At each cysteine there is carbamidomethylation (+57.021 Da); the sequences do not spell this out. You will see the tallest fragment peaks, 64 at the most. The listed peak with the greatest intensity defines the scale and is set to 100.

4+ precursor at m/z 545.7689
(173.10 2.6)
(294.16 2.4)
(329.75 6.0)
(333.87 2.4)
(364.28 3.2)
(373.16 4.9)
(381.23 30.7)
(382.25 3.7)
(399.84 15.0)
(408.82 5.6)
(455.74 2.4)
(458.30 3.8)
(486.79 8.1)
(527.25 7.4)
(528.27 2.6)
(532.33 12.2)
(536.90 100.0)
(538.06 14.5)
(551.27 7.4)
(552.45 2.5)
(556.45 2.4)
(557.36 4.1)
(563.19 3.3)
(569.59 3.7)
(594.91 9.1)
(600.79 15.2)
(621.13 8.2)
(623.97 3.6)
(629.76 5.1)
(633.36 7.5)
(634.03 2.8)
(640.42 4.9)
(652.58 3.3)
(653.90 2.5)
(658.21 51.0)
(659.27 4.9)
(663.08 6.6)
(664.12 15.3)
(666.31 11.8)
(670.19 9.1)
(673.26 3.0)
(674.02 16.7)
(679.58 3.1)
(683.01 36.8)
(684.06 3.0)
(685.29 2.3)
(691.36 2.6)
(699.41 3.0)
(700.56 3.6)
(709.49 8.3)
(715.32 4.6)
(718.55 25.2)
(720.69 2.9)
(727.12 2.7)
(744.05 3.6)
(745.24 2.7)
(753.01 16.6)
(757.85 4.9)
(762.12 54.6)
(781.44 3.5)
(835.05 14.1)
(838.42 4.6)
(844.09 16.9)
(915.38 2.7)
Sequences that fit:
#1 TAEWGLSAVKPDSGDDGISFK: 0.99
Modifications: none
Molecular formula: C96H146N24O34
Monoisotopic mass: 2179.0433 Da
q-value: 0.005
What each peak is: 173.10 b2, 294.16 y2, 381.23 y3, 382.25 y3 iso1, 527.25 b5-H2O, 528.27 b5-H2O iso1, 551.27 y5, 552.45 y5 iso1, 633.36 y12++, 658.21 b6, 659.27 b6 iso1, 666.31 y6, 670.19 y19+++, 674.02 y13-H2O++, 683.01 y13++, 709.49 y14-H2O++, 718.55 y14++, 753.01 y15-H2O++, 757.85 b15++, 762.12 y15++, 781.44 y7, 835.05 b17-H2O++, 844.09 b17++, 915.38 b9

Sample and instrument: The biological source of the sample is Arabidopsis thaliana. The study examines autophosphorylation sites of recombinant Arabidopsis phototropin2 (Phot2). Wild-type Phot2 or a kinase-dead derivative (Phot2-DN) was incubated with ATP under different conditions, such as blue light or darkness, and then analysed for phosphorylation. Recombinant protein incubated with ATP, separated by SDS-PAGE, in-gel tryptic digestion, LC-MS/MS on an LTQ Orbitrap. Sample conditions: material: recombinant phototropin2 protein. Proteolytic enzyme: trypsin. Peptides were fragmented with CID and the spectra were recorded on LTQ Orbitrap. Expect fragment mass errors of up to 0.5 m/z.